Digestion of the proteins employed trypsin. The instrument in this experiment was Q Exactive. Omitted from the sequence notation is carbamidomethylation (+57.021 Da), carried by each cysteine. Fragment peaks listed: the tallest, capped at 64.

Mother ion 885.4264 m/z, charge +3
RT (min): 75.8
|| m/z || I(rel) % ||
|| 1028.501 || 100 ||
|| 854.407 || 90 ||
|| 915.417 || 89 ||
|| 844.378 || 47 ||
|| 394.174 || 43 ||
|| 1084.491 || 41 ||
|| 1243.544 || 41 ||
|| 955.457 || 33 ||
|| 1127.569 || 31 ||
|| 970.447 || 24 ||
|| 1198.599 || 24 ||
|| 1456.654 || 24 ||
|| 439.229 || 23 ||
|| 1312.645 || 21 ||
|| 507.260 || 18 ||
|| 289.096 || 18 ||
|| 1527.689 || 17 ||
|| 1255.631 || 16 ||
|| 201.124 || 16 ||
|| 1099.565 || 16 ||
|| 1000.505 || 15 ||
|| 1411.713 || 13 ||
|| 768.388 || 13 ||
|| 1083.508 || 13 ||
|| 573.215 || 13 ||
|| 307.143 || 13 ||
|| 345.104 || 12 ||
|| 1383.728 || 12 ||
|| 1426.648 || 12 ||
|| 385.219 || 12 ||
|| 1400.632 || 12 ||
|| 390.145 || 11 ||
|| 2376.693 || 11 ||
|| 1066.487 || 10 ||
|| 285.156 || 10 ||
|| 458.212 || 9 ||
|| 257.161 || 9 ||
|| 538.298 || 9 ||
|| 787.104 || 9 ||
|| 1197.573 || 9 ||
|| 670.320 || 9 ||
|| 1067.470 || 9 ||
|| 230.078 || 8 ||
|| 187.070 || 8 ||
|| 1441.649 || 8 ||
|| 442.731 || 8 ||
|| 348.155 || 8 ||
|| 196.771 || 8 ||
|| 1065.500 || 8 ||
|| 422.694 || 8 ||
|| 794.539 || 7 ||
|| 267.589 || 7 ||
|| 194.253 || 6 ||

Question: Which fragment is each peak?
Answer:
307.143: y2 +CK
394.174: y3 +S
507.260: y4 +L
670.320: y5 +Y
854.407: y7 +PS
955.457: y8 +T
1083.508: y9 +Q
1243.544: y10 +C
1456.654: y13 +GGV
1527.689: y14 +A
385.219: b3 +REV
844.378: b8
422.694: b8^2+
915.417: b9 +A
458.212: b9^2+
1028.501: b10 +L
1127.569: b11 +V
1198.599: b12 +A
1255.631: b13 +G
1312.645: b14 +G
1411.713: b15 +V
1065.500: y9-H2O
1066.487: y9-NH3
439.229: b4-NH3
1000.505: a10
1383.728: a15
187.070: internal EG
201.124: internal LS
285.156: internal VAGG
289.096: internal CQ
348.155: internal PSY
390.145: internal CQT

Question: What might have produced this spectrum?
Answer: REVASEGDALVAGGVCQTPSYLSCK - almost certain

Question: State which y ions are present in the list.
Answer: y2, y3, y4, y5, y7, y8, y9, y10, y13 and y14.

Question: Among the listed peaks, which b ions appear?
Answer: b3, b8, b9, b10, b11, b12, b13, b14 and b15.

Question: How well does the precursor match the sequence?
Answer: The calculated m/z comes out at 885.4231, for an error of +3.7 ppm.